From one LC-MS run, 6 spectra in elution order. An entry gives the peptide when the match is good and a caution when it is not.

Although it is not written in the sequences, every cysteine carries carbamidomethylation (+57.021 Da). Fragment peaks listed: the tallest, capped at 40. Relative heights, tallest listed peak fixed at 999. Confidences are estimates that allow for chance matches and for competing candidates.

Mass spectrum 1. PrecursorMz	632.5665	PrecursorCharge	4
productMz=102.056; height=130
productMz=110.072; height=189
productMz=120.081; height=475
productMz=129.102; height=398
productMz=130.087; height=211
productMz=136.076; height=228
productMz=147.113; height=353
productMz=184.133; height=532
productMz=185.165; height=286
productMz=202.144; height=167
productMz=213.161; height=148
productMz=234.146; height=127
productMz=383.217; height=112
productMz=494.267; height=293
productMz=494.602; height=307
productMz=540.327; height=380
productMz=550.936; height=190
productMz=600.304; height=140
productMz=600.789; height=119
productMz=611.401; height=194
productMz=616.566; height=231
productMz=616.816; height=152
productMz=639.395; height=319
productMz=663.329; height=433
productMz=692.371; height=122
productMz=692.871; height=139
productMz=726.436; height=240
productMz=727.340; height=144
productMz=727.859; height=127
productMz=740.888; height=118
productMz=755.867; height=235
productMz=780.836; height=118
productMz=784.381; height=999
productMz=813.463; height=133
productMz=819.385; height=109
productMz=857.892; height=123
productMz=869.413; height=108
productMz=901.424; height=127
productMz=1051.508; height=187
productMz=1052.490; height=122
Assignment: GRLVNVSSM[+15.9949]GGGAPMERLASYGSSK
Confidence in the match: very likely
Alternative assignments: nothing close
Annotation:
productMz=102.056; height=130; annotation=imm E
productMz=110.072; height=189; annotation=n/a
productMz=120.081; height=475; annotation=n/a
productMz=129.102; height=398; annotation=y1-18
productMz=130.087; height=211; annotation=y1-17
productMz=136.076; height=228; annotation=imm Y
productMz=147.113; height=353; annotation=y1
productMz=184.133; height=532; annotation=n/a
productMz=185.165; height=286; annotation=int(LV-28)
productMz=202.144; height=167; annotation=n/a
productMz=213.161; height=148; annotation=int(LV)
productMz=234.146; height=127; annotation=y2
productMz=383.217; height=112; annotation=n/a
productMz=494.267; height=293; annotation=n/a
productMz=494.602; height=307; annotation=n/a
productMz=540.327; height=380; annotation=b5
productMz=550.936; height=190; annotation=n/a
productMz=600.304; height=140; annotation=n/a
productMz=600.789; height=119; annotation=n/a
productMz=611.401; height=194; annotation=a6
productMz=616.566; height=231; annotation=precursor-64^4
productMz=616.816; height=152; annotation=precursor-64^4+i
productMz=639.395; height=319; annotation=b6
productMz=663.329; height=433; annotation=y12^2
productMz=692.371; height=122; annotation=n/a
productMz=692.871; height=139; annotation=n/a
productMz=726.436; height=240; annotation=b7
productMz=727.340; height=144; annotation=n/a
productMz=727.859; height=127; annotation=n/a
productMz=740.888; height=118; annotation=n/a
productMz=755.867; height=235; annotation=y15^2
productMz=780.836; height=118; annotation=n/a
productMz=784.381; height=999; annotation=y16^2
productMz=813.463; height=133; annotation=b8
productMz=819.385; height=109; annotation=n/a
productMz=857.892; height=123; annotation=y17^2
productMz=869.413; height=108; annotation=y18-64^2
productMz=901.424; height=127; annotation=y18^2
productMz=1051.508; height=187; annotation=n/a
productMz=1052.490; height=122; annotation=n/a

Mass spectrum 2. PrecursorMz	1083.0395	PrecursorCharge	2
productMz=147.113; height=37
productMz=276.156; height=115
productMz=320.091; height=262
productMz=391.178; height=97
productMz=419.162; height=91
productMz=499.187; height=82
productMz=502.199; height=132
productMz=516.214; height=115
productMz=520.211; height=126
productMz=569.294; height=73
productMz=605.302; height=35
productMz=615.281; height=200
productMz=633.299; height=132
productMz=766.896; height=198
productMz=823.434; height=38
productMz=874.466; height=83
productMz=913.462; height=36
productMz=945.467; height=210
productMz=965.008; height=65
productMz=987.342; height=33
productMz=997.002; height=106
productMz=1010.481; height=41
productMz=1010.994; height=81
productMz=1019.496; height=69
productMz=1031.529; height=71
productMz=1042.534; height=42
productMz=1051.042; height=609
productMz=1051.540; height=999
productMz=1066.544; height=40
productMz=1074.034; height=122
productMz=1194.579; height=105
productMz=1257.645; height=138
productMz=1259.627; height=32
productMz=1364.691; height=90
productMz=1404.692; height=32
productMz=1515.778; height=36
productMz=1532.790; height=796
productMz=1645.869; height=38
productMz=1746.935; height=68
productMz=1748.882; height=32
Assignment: GDM[+15.9949]VTLPAGIYHRFTVDEK
Confidence in the match: near certain
Alternative assignments: nothing close
Annotation:
productMz=147.113; height=37; annotation=y1
productMz=276.156; height=115; annotation=y2
productMz=320.091; height=262; annotation=b3
productMz=391.178; height=97; annotation=y3
productMz=419.162; height=91; annotation=b4
productMz=499.187; height=82; annotation=n/a
productMz=502.199; height=132; annotation=b5-18
productMz=516.214; height=115; annotation=n/a
productMz=520.211; height=126; annotation=b5
productMz=569.294; height=73; annotation=b6-64
productMz=605.302; height=35; annotation=a6
productMz=615.281; height=200; annotation=b6-18
productMz=633.299; height=132; annotation=b6
productMz=766.896; height=198; annotation=y13^2
productMz=823.434; height=38; annotation=y14^2
productMz=874.466; height=83; annotation=n/a
productMz=913.462; height=36; annotation=n/a
productMz=945.467; height=210; annotation=b17^2
productMz=965.008; height=65; annotation=n/a
productMz=987.342; height=33; annotation=n/a
productMz=997.002; height=106; annotation=y17^2
productMz=1010.481; height=41; annotation=n/a
productMz=1010.994; height=81; annotation=n/a
productMz=1019.496; height=69; annotation=n/a
productMz=1031.529; height=71; annotation=y8
productMz=1042.534; height=42; annotation=n/a
productMz=1051.042; height=609; annotation=precursor-64^2
productMz=1051.540; height=999; annotation=precursor-64^2+i
productMz=1066.544; height=40; annotation=n/a
productMz=1074.034; height=122; annotation=precursor-18^2
productMz=1194.579; height=105; annotation=y9
productMz=1257.645; height=138; annotation=n/a
productMz=1259.627; height=32; annotation=n/a
productMz=1364.691; height=90; annotation=y11
productMz=1404.692; height=32; annotation=n/a
productMz=1515.778; height=36; annotation=y13-17
productMz=1532.790; height=796; annotation=y13
productMz=1645.869; height=38; annotation=y14
productMz=1746.935; height=68; annotation=y15
productMz=1748.882; height=32; annotation=n/a

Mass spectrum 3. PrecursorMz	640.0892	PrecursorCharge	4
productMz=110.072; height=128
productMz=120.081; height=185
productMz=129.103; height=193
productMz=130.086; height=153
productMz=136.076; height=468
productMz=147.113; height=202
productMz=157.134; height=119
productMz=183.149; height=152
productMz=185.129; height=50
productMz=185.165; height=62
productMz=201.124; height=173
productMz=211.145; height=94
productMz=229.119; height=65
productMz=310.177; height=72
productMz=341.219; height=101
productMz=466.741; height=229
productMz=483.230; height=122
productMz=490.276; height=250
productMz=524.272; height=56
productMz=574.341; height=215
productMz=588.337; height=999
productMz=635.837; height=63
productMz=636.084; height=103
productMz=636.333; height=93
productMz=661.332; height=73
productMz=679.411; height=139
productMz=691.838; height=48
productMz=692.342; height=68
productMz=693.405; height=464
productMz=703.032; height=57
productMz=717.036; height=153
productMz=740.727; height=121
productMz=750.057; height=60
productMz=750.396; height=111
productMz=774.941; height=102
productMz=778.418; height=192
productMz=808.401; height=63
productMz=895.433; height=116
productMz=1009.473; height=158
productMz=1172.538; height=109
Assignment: RNPN[+0.9840]GIRVAPVPLYNSFHDVYK
Confidence in the match: very likely
Alternative assignments: RN[+0.9840]PNGIRVAPVPLYNSFHDVYK [long shot]
The fragments leave the site open.
Annotation for the leading candidate:
productMz=110.072; height=128; annotation=imm H
productMz=120.081; height=185; annotation=imm F
productMz=129.103; height=193; annotation=y1-18
productMz=130.086; height=153; annotation=y1-17
productMz=136.076; height=468; annotation=imm Y
productMz=147.113; height=202; annotation=y1
productMz=157.134; height=119; annotation=n/a
productMz=183.149; height=152; annotation=int(PL-28)
productMz=185.129; height=50; annotation=n/a
productMz=185.165; height=62; annotation=n/a
productMz=201.124; height=173; annotation=n/a
productMz=211.145; height=94; annotation=int(PL)
productMz=229.119; height=65; annotation=n/a
productMz=310.177; height=72; annotation=y2
productMz=341.219; height=101; annotation=n/a
productMz=466.741; height=229; annotation=n/a
productMz=483.230; height=122; annotation=b4
productMz=490.276; height=250; annotation=b9^2
productMz=524.272; height=56; annotation=y4
productMz=574.341; height=215; annotation=n/a
productMz=588.337; height=999; annotation=b11^2
productMz=635.837; height=63; annotation=precursor-17^4
productMz=636.084; height=103; annotation=precursor-17^4+i
productMz=636.333; height=93; annotation=precursor-17^4+2i
productMz=661.332; height=73; annotation=y5
productMz=679.411; height=139; annotation=n/a
productMz=691.838; height=48; annotation=y11^2
productMz=692.342; height=68; annotation=y11^2+i
productMz=693.405; height=464; annotation=b13^2
productMz=703.032; height=57; annotation=n/a
productMz=717.036; height=153; annotation=b19^3
productMz=740.727; height=121; annotation=n/a
productMz=750.057; height=60; annotation=b20^3
productMz=750.396; height=111; annotation=b20^3+i
productMz=774.941; height=102; annotation=b14^2
productMz=778.418; height=192; annotation=n/a
productMz=808.401; height=63; annotation=y6
productMz=895.433; height=116; annotation=y7
productMz=1009.473; height=158; annotation=y8
productMz=1172.538; height=109; annotation=y9

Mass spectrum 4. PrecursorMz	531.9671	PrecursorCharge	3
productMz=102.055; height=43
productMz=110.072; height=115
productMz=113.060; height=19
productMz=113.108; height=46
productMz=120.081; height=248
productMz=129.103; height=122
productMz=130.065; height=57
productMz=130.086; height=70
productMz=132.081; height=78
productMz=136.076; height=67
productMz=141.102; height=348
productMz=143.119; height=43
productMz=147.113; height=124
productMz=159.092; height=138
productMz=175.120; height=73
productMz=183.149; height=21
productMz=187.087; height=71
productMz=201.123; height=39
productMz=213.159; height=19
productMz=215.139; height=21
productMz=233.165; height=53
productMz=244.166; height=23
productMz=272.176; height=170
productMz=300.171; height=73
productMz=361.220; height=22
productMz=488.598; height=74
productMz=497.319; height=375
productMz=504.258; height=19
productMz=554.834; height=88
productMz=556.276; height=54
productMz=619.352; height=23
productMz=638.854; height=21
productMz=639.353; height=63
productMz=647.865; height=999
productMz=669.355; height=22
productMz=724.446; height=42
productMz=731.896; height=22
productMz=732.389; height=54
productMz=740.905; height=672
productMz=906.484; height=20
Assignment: IWGEDLRHLIVSR
Confidence in the match: near certain
Alternative assignments: nothing close
Annotation:
productMz=102.055; height=43; annotation=imm E
productMz=110.072; height=115; annotation=imm H
productMz=113.060; height=19; annotation=n/a
productMz=113.108; height=46; annotation=n/a
productMz=120.081; height=248; annotation=n/a
productMz=129.103; height=122; annotation=n/a
productMz=130.065; height=57; annotation=n/a
productMz=130.086; height=70; annotation=n/a
productMz=132.081; height=78; annotation=n/a
productMz=136.076; height=67; annotation=n/a
productMz=141.102; height=348; annotation=n/a
productMz=143.119; height=43; annotation=n/a
productMz=147.113; height=124; annotation=n/a
productMz=159.092; height=138; annotation=imm W
productMz=175.120; height=73; annotation=y1
productMz=183.149; height=21; annotation=n/a
productMz=187.087; height=71; annotation=n/a
productMz=201.123; height=39; annotation=n/a
productMz=213.159; height=19; annotation=int(IV)
productMz=215.139; height=21; annotation=n/a
productMz=233.165; height=53; annotation=n/a
productMz=244.166; height=23; annotation=n/a
productMz=272.176; height=170; annotation=a2
productMz=300.171; height=73; annotation=b2
productMz=361.220; height=22; annotation=y3
productMz=488.598; height=74; annotation=n/a
productMz=497.319; height=375; annotation=y8^2
productMz=504.258; height=19; annotation=b8^2
productMz=554.834; height=88; annotation=y9^2
productMz=556.276; height=54; annotation=n/a
productMz=619.352; height=23; annotation=y10^2
productMz=638.854; height=21; annotation=y11-18^2
productMz=639.353; height=63; annotation=y11-17^2
productMz=647.865; height=999; annotation=y11^2
productMz=669.355; height=22; annotation=n/a
productMz=724.446; height=42; annotation=y6
productMz=731.896; height=22; annotation=y12-18^2
productMz=732.389; height=54; annotation=y12-17^2
productMz=740.905; height=672; annotation=y12^2
productMz=906.484; height=20; annotation=n/a

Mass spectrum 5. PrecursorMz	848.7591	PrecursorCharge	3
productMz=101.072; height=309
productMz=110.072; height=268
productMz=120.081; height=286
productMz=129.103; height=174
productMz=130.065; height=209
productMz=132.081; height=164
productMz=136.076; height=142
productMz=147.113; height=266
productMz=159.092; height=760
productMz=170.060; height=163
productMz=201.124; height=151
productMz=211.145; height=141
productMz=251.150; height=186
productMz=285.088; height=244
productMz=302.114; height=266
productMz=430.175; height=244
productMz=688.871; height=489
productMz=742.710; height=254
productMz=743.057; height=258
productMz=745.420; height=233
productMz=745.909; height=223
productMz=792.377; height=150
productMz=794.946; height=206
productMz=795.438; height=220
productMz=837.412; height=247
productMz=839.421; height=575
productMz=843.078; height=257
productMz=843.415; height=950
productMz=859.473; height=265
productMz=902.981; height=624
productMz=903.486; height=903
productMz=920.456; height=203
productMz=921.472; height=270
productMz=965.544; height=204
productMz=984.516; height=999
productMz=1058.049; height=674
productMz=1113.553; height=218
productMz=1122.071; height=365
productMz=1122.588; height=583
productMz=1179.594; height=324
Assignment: WDQFYSEVLGRPTTLSETMRK
Confidence in the match: near certain
Alternative assignments: nothing close
Annotation:
productMz=101.072; height=309; annotation=imm Q
productMz=110.072; height=268; annotation=n/a
productMz=120.081; height=286; annotation=imm F
productMz=129.103; height=174; annotation=y1-18
productMz=130.065; height=209; annotation=n/a
productMz=132.081; height=164; annotation=n/a
productMz=136.076; height=142; annotation=imm Y
productMz=147.113; height=266; annotation=y1
productMz=159.092; height=760; annotation=imm W
productMz=170.060; height=163; annotation=n/a
productMz=201.124; height=151; annotation=int(LS)
productMz=211.145; height=141; annotation=n/a
productMz=251.150; height=186; annotation=n/a
productMz=285.088; height=244; annotation=n/a
productMz=302.114; height=266; annotation=b2
productMz=430.175; height=244; annotation=b3
productMz=688.871; height=489; annotation=y12^2
productMz=742.710; height=254; annotation=n/a
productMz=743.057; height=258; annotation=n/a
productMz=745.420; height=233; annotation=y13^2
productMz=745.909; height=223; annotation=n/a
productMz=792.377; height=150; annotation=n/a
productMz=794.946; height=206; annotation=y14^2
productMz=795.438; height=220; annotation=n/a
productMz=837.412; height=247; annotation=n/a
productMz=839.421; height=575; annotation=n/a
productMz=843.078; height=257; annotation=precursor-17^3
productMz=843.415; height=950; annotation=n/a
productMz=859.473; height=265; annotation=y15^2
productMz=902.981; height=624; annotation=y16^2
productMz=903.486; height=903; annotation=y16^2+i
productMz=920.456; height=203; annotation=n/a
productMz=921.472; height=270; annotation=n/a
productMz=965.544; height=204; annotation=n/a
productMz=984.516; height=999; annotation=y17^2
productMz=1058.049; height=674; annotation=y18^2
productMz=1113.553; height=218; annotation=n/a
productMz=1122.071; height=365; annotation=y19^2
productMz=1122.588; height=583; annotation=n/a
productMz=1179.594; height=324; annotation=y20^2

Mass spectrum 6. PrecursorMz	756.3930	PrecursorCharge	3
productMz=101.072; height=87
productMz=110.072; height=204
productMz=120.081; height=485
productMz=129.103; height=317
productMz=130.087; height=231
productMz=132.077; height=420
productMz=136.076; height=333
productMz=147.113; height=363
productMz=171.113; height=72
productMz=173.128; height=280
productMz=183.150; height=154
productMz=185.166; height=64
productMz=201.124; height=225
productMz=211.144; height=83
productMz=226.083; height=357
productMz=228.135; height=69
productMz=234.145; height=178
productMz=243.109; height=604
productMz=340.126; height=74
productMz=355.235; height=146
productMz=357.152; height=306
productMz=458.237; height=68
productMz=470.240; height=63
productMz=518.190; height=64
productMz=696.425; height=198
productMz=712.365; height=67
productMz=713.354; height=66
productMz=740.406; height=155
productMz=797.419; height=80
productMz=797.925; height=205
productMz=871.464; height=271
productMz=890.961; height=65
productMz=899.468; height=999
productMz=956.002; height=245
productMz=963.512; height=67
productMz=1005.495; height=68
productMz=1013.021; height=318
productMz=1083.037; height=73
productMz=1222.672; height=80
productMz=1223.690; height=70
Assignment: NQNIGFNNAAFITRN[+0.9840]PFLSK
Confidence in the match: likely
Alternative assignments: NQNIGFNN[+0.9840]AAFITRNPFLSK [long shot]
The fragments leave the site open.
Annotation for the leading candidate:
productMz=101.072; height=87; annotation=imm Q
productMz=110.072; height=204; annotation=n/a
productMz=120.081; height=485; annotation=imm F
productMz=129.103; height=317; annotation=y1-18
productMz=130.087; height=231; annotation=y1-17
productMz=132.077; height=420; annotation=n/a
productMz=136.076; height=333; annotation=n/a
productMz=147.113; height=363; annotation=y1
productMz=171.113; height=72; annotation=int(IG)
productMz=173.128; height=280; annotation=int(LS-28)
productMz=183.150; height=154; annotation=n/a
productMz=185.166; height=64; annotation=n/a
productMz=201.124; height=225; annotation=int(LS)
productMz=211.144; height=83; annotation=n/a
productMz=226.083; height=357; annotation=b2-17
productMz=228.135; height=69; annotation=int(NI)
productMz=234.145; height=178; annotation=y2
productMz=243.109; height=604; annotation=b2
productMz=340.126; height=74; annotation=b3-17
productMz=355.235; height=146; annotation=n/a
productMz=357.152; height=306; annotation=b3
productMz=458.237; height=68; annotation=n/a
productMz=470.240; height=63; annotation=b4
productMz=518.190; height=64; annotation=n/a
productMz=696.425; height=198; annotation=n/a
productMz=712.365; height=67; annotation=n/a
productMz=713.354; height=66; annotation=n/a
productMz=740.406; height=155; annotation=y13^2
productMz=797.419; height=80; annotation=y14^2
productMz=797.925; height=205; annotation=n/a
productMz=871.464; height=271; annotation=n/a
productMz=890.961; height=65; annotation=y16-17^2
productMz=899.468; height=999; annotation=y16^2
productMz=956.002; height=245; annotation=y17^2
productMz=963.512; height=67; annotation=y8
productMz=1005.495; height=68; annotation=n/a
productMz=1013.021; height=318; annotation=y18^2
productMz=1083.037; height=73; annotation=n/a
productMz=1222.672; height=80; annotation=n/a
productMz=1223.690; height=70; annotation=y10

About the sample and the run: Species: Homo sapiens. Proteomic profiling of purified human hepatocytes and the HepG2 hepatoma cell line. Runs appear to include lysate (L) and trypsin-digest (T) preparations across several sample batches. Conditions of this sample: method: Q Exactive, LC-MS/MS. Digestion of the proteins employed trypsin. The spectra were recorded with HCD fragmentation.